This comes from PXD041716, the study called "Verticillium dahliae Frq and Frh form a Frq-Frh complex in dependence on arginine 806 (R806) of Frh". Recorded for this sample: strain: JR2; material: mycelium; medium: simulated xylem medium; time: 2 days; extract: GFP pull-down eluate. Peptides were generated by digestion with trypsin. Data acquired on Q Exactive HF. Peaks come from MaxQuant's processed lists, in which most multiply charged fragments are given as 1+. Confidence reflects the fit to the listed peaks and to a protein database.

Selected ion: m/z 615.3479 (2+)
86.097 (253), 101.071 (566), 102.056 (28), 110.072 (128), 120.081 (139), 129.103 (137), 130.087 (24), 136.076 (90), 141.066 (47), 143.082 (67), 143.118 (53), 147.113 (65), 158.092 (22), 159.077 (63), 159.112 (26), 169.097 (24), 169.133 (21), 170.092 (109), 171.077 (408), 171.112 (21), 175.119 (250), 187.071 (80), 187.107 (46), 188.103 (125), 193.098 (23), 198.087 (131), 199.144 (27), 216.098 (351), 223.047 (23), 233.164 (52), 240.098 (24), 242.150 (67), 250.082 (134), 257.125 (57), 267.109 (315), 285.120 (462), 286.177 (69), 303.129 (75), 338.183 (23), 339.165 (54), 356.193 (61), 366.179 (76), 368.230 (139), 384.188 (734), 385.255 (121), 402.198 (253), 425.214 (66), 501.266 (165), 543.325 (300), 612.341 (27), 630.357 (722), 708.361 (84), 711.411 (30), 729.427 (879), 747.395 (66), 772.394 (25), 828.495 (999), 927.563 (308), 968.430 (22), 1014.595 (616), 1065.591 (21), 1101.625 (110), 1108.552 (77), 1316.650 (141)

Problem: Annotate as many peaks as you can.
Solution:
- 175.12: y1 +R
- 385.26: y3 +PI
- 543.33: y5 +GT
- 630.36: y6 +S
- 729.43: y7 +V
- 828.50: y8 +V
- 927.56: y9 +V
- 1014.60: y10 +S
- 1101.63: y11 +S
- 216.10: b2 +[Carbamidomethyl]-AS
- 303.13: b3 +S
- 402.20: b4 +V
- 501.27: b5 +V
- 158.09: y1-NH3
- 368.23: y3-NH3
- 612.34: y6-H2O
- 711.41: y7-H2O
- 198.09: b2-H2O
- 285.12: b3-H2O
- 384.19: b4-H2O
- 101.07: a1
- 188.10: a2
- 141.07: internal GT-H2O
- 159.08: internal GT
- 159.11: internal SV-CO
- 169.10: internal SV-H2O
- 187.11: internal SV
- 199.14: internal VV
- 286.18: internal SVV
- 86.10: L/I immonium

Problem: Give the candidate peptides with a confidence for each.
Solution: {"[Carbamidomethyl]-ASSVVVSGTPIR": 0.85}